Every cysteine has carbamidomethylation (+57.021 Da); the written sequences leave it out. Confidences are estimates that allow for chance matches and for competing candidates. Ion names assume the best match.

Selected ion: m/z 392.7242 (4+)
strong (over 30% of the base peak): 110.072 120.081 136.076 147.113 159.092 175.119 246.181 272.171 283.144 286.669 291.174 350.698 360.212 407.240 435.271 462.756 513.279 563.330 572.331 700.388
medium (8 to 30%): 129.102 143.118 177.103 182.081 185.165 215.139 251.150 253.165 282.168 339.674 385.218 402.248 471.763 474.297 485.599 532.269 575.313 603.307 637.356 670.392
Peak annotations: 175.119 -> y1; 435.271 -> y3; 563.330 -> y4; 282.168 -> y4 2+; 700.388 -> y5; 350.698 -> y5 2+; 407.240 -> y6 2+; 471.763 -> y7 2+; 485.599 -> y11 3+; 385.218 -> b3; 513.279 -> b4; 462.756 -> y7-H2O 2+; 253.165 -> b2-NH3; 251.150 -> internal LH; 110.072 -> imm H; 120.081 -> imm F
Plausible peptides:
* LRDQLELHQFLR [firm]
Mods: none; Chemical formula: C70H114N22O19; Calculated mass: 1566.8631 Da; Precursor mass error: +3.0 ppm; Intensity explained: 46%; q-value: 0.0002; Organism: Psylliodes chrysocephalus; Precursor neutral mass: 1566.868 Da

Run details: Sample: Psylliodes chrysocephalus. Conditions of this sample: material: whole body, adult females (pool of 4). The enzyme used for digestion was trypsin. Setup: Q Exactive, HCD.